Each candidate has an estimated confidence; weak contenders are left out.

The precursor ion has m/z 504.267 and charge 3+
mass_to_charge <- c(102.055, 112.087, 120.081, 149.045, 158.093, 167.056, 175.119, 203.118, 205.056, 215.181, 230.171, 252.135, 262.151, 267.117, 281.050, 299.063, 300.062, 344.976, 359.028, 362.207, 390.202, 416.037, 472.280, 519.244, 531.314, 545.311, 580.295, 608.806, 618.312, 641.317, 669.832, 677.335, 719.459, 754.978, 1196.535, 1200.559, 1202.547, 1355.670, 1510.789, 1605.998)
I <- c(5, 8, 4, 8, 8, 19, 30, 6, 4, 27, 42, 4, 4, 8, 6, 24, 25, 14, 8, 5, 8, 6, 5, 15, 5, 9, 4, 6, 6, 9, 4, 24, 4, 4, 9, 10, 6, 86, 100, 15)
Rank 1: [+229.1629]-C[+57.0215]EVNK[+229.1629]C[+57.0215]SR
Certainty: good
Other possibilities: none
Calculated mass: 1509.7798 Da; Intensity explained: 40%; Bonds covered: 6 of 7; Residues the ladder does not order: N4-K5
Explained peaks: 1510.789: prec, 230.171: cleaved tag, 175.119: y1, 519.244: b2, 545.311: b5++, 158.093: y1-NH3, 390.202: b1, 112.087: Imm-R-NH3, 618.312: b3, 362.207: a1, 102.055: Imm-E, 262.151: y2

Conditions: This one is from Homo sapiens. Proteins were proteolysed with trypsin. For these measurements the instrument was Q Exactive HF-X. Note that fragments of known charge are reported as if singly charged.